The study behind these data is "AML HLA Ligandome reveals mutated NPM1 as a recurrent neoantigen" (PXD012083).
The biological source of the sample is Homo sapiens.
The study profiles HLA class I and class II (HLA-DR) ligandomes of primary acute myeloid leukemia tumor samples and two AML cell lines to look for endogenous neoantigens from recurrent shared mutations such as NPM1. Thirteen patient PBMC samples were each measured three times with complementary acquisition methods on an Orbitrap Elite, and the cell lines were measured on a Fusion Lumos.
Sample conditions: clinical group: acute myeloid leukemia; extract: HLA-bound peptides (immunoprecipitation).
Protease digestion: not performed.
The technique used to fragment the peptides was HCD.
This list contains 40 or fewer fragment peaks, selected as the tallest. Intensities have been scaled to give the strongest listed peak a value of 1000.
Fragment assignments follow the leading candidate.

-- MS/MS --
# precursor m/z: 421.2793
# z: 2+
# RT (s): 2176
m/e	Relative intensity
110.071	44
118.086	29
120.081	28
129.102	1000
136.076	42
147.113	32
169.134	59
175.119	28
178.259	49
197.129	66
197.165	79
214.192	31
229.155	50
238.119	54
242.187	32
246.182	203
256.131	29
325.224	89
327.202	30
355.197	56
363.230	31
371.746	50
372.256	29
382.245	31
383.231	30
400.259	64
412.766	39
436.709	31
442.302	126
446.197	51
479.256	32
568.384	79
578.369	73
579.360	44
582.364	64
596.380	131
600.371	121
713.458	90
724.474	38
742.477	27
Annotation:
246.182,y2
596.380,b6
442.302,y4
600.371,y6
713.458,y7
325.224,internal PVK
568.384,a6
578.369,b6-18
400.259,b4
582.364,y6-18
355.197,internal GTPV
238.119,internal GTP-18
229.155,y2-17
579.360,b6-17
412.766,precursor-17(2+)
724.474,b7
242.187,b2
382.245,b4-18
214.192,a2
383.231,b4-17
118.086,y1
256.131,internal GTP
Rank 1: KIGTPVKV (99%)
Calculated mass: 840.5433 Da; Matched intensity: 47%; Cleavages seen: 5 of 7; Protein match: Heat shock protein 105 kDa (HSPH1, Q92598); Precursor neutral mass: 840.544 Da